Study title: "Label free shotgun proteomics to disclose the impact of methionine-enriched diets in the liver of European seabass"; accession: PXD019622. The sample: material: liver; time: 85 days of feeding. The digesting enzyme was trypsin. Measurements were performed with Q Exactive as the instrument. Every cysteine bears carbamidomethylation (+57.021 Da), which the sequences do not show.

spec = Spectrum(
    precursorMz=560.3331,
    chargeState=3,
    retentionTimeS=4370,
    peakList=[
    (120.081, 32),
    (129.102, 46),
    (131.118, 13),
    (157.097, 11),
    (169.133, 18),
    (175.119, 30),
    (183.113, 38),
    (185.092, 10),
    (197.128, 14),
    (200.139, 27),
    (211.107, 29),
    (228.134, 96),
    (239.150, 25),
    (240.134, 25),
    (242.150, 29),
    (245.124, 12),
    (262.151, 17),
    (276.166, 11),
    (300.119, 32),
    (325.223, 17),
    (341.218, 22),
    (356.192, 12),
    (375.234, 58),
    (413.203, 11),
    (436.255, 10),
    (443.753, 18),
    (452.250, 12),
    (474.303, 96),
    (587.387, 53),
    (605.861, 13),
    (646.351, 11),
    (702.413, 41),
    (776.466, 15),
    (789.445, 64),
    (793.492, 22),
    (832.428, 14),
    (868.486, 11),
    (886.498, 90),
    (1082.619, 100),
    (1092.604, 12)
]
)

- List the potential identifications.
  LNLQKPVPSDIVISR, high

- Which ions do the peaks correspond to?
  y10 (1082.619); b2 (228.134); y4 (474.303); y8 (886.498); y7 (789.445); y3 (375.234); y5 (587.387); y6 (702.413); int. PSD (300.119); y1 (175.119); int. LQ (242.150); b2-NH3 (211.107); a2 (200.139); b3 (341.218); b7 (793.492); y8++ (443.753); int. PV-CO (169.133); y2 (262.151); int. KPV (325.223); b7-NH3 (776.466); int. PV (197.128); y11++ (605.861); y2-NH3 (245.124); b4-NH3 (452.250); b10 (1092.604); int. NLQ (356.192); y8-H2O (868.486); int. PSDI (413.203); int. PS-CO (157.097); int. PS (185.092)

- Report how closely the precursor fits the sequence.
  By calculation the m/z is 560.3332, which means an error of -0.2 ppm.

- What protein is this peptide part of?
  C-1-tetrahydrofolate synthase, cytoplasmic (A0A8C4EHT1), residues 347 to 361 (not unique: other genes encoding it, 8).

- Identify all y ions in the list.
  y1, y2, y3, y4, y5, y6, y7, y8, y10 and y11.

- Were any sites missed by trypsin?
  Missed sites: 0.